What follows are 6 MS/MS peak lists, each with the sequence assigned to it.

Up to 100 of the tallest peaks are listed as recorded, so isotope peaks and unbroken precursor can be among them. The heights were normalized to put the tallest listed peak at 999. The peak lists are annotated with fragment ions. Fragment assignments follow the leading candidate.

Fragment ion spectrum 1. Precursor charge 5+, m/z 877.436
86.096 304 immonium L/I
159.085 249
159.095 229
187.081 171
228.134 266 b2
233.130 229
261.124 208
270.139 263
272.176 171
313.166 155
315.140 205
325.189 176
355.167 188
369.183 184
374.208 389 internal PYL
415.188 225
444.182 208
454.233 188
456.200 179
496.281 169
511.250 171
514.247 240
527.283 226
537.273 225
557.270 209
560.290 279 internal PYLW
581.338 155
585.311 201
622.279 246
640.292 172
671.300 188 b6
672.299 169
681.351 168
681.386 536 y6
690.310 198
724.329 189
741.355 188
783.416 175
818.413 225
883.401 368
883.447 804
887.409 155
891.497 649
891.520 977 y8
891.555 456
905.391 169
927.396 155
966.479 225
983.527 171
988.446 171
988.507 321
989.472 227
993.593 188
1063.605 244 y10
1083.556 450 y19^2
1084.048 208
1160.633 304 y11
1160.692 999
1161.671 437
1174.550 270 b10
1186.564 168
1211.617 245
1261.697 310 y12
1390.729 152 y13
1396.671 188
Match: VQADEQFGIWLDSSSPEQTVPYLWSEETPATPIGQAIHR
Reliability: 90%

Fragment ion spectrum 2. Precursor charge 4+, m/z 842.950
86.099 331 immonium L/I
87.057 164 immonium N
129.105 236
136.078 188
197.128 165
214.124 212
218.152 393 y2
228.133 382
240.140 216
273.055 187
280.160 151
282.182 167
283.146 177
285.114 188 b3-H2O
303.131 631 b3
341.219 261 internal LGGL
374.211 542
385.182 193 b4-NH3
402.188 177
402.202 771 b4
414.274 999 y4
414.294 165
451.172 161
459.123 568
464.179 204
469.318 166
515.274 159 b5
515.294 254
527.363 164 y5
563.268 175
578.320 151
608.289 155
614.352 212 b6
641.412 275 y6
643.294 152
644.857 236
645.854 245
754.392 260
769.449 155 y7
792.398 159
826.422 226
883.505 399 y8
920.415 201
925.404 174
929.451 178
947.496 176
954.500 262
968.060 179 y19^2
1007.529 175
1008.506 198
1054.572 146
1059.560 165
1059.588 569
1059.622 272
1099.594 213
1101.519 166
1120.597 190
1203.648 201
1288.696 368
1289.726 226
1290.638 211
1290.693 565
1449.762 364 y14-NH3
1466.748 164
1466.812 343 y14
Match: STNVIVDSGGFDELGGLLKPTVASQNQNLPVAK
Reliability: 90%

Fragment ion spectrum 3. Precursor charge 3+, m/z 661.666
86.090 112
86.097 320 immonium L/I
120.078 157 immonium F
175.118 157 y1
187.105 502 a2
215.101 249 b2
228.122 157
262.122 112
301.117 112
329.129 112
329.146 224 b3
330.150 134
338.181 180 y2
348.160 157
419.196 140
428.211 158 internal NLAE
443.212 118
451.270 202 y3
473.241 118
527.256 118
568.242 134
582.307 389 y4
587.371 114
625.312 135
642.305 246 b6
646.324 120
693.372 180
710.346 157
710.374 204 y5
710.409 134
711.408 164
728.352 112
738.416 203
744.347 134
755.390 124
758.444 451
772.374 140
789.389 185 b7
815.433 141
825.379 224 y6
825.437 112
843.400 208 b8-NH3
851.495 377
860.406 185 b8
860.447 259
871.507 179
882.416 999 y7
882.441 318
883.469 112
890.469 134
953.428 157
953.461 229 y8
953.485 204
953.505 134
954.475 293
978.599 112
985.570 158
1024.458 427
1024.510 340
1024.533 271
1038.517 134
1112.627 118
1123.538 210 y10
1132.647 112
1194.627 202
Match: DVNLAEFAVAAGDQMLYR
Reliability: 99%

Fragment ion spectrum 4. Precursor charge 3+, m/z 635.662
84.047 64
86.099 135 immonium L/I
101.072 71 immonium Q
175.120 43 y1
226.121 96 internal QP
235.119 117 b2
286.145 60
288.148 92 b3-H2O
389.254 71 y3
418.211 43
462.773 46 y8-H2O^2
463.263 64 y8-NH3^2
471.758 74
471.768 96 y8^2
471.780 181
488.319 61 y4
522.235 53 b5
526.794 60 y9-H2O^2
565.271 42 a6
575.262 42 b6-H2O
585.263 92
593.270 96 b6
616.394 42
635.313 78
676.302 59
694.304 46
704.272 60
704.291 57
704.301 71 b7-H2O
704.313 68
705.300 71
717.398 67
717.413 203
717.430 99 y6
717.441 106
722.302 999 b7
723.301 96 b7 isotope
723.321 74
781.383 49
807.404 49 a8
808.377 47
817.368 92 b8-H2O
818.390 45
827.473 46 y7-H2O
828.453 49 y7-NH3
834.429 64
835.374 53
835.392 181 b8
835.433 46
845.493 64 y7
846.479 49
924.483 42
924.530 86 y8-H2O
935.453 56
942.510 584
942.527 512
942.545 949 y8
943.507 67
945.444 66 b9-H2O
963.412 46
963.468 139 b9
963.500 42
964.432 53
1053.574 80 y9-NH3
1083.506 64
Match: HPASEAEIQPQTQVTLR
Reliability: 99%

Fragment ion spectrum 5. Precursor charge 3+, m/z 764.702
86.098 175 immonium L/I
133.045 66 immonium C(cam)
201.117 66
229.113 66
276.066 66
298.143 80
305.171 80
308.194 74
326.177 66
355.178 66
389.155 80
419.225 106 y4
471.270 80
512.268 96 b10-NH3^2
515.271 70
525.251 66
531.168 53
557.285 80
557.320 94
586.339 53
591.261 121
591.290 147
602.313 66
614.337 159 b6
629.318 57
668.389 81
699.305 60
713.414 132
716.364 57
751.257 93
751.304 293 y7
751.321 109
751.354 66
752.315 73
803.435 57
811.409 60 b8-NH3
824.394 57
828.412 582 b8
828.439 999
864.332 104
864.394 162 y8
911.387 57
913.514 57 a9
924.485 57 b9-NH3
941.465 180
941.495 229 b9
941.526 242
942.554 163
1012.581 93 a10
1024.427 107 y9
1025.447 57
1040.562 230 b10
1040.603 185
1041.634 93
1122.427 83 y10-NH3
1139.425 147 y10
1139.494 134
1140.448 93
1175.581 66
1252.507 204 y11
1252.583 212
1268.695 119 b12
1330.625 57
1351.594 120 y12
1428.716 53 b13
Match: RISAEGVDIVLDC[+57.0215]LC[+57.0215]GDNTGK
Reliability: 90%

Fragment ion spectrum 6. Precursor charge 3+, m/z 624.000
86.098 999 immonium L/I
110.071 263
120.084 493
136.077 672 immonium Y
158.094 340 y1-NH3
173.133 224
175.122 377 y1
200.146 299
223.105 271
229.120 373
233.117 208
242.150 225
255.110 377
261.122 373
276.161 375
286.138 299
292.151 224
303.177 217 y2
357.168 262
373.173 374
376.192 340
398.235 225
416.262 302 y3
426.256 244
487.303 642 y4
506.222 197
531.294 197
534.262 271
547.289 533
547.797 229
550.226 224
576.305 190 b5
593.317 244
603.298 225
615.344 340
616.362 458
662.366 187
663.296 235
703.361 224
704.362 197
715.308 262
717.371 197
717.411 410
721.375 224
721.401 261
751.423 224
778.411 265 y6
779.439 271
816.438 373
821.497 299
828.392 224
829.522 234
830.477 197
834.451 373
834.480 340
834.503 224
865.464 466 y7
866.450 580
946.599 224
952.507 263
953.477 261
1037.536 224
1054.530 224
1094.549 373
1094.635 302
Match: LSLFDLQTSSYQALQR
Reliability: 90%

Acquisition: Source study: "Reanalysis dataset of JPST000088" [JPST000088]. Sample from Homo sapiens. Protease: trypsin. Analysis was carried out on TripleTOF 5600.